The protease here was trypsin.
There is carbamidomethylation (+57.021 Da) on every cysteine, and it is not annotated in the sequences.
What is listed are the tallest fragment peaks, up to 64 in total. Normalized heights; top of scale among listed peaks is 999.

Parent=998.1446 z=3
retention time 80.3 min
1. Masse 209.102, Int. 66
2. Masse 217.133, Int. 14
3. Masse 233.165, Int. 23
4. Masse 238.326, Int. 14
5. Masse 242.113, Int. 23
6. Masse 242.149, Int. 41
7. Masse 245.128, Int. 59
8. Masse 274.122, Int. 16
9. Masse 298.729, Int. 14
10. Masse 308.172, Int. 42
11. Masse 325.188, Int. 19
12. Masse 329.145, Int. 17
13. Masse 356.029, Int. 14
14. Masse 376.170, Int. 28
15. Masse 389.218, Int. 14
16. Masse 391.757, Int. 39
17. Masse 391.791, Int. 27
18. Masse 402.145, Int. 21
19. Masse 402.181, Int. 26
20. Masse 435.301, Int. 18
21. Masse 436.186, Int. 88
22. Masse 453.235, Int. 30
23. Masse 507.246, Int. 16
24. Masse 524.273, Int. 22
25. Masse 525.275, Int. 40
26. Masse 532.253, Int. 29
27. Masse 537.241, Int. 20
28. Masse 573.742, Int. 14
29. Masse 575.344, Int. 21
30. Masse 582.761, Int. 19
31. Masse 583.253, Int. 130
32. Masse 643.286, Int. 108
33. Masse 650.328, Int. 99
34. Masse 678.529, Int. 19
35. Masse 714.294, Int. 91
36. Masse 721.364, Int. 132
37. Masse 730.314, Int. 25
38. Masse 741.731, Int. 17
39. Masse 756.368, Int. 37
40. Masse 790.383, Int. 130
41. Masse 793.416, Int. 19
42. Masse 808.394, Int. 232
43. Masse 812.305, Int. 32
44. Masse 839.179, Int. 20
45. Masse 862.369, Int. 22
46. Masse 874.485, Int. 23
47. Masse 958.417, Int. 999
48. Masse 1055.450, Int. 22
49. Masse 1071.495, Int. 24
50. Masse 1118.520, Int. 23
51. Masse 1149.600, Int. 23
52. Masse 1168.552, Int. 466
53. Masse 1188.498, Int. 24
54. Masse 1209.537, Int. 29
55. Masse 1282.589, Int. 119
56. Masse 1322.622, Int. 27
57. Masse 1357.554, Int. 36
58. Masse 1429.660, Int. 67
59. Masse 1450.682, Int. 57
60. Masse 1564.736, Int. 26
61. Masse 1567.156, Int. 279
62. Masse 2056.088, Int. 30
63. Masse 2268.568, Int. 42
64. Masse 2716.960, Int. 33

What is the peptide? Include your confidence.
AHVNDLASPGSCLQLFNPIPFMFCEK, 0.99

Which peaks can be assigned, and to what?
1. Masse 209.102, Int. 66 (b2)
2. Masse 217.133, Int. 14 (internal PF-CO)
3. Masse 233.165, Int. 23 (none)
4. Masse 238.326, Int. 14 (none)
5. Masse 242.113, Int. 23 (internal SPG)
6. Masse 242.149, Int. 41 (internal LQ)
7. Masse 245.128, Int. 59 (internal PF)
8. Masse 274.122, Int. 16 (internal CL)
9. Masse 298.729, Int. 14 (none)
10. Masse 308.172, Int. 42 (b3)
11. Masse 325.188, Int. 19 (internal NPI)
12. Masse 329.145, Int. 17 (internal VND)
13. Masse 356.029, Int. 14 (none)
14. Masse 376.170, Int. 28 (internal PFM)
15. Masse 389.218, Int. 14 (internal QLF)
16. Masse 391.757, Int. 39 (none)
17. Masse 391.791, Int. 27 (none)
18. Masse 402.145, Int. 21 (internal PGSC)
19. Masse 402.181, Int. 26 (internal CLQ)
20. Masse 435.301, Int. 18 (none)
21. Masse 436.186, Int. 88 (y3)
22. Masse 453.235, Int. 30 (b9^2)
23. Masse 507.246, Int. 16 (none)
24. Masse 524.273, Int. 22 (none)
25. Masse 525.275, Int. 40 (none)
26. Masse 532.253, Int. 29 (none)
27. Masse 537.241, Int. 20 (b5)
28. Masse 573.742, Int. 14 (none)
29. Masse 575.344, Int. 21 (none)
30. Masse 582.761, Int. 19 (none)
31. Masse 583.253, Int. 130 (y4)
32. Masse 643.286, Int. 108 (internal PGSCLQ)
33. Masse 650.328, Int. 99 (b6)
34. Masse 678.529, Int. 19 (none)
35. Masse 714.294, Int. 91 (y5)
36. Masse 721.364, Int. 132 (b7)
37. Masse 730.314, Int. 25 (none)
38. Masse 741.731, Int. 17 (none)
39. Masse 756.368, Int. 37 (none)
40. Masse 790.383, Int. 130 (b8-H2O)
41. Masse 793.416, Int. 19 (none)
42. Masse 808.394, Int. 232 (b8)
43. Masse 812.305, Int. 32 (internal PFMFCE)
44. Masse 839.179, Int. 20 (none)
45. Masse 862.369, Int. 22 (none)
46. Masse 874.485, Int. 23 (none)
47. Masse 958.417, Int. 999 (y7)
48. Masse 1055.450, Int. 22 (none)
49. Masse 1071.495, Int. 24 (y8)
50. Masse 1118.520, Int. 23 (none)
51. Masse 1149.600, Int. 23 (none)
52. Masse 1168.552, Int. 466 (y9)
53. Masse 1188.498, Int. 24 (none)
54. Masse 1209.537, Int. 29 (b12)
55. Masse 1282.589, Int. 119 (y10)
56. Masse 1322.622, Int. 27 (b13)
57. Masse 1357.554, Int. 36 (none)
58. Masse 1429.660, Int. 67 (y11)
59. Masse 1450.682, Int. 57 (b14)
60. Masse 1564.736, Int. 26 (none)
61. Masse 1567.156, Int. 279 (none)
62. Masse 2056.088, Int. 30 (none)
63. Masse 2268.568, Int. 42 (none)
64. Masse 2716.960, Int. 33 (none)

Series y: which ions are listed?
y3, y4, y5, y7, y8, y9, y10 and y11.

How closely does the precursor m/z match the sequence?
Since the calculated m/z is 998.1433, the error works out to +1.3 ppm.

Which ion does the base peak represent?
m/z 958.417 represents y7, namely the last 7 residues (PFMFCEK), charge 1+.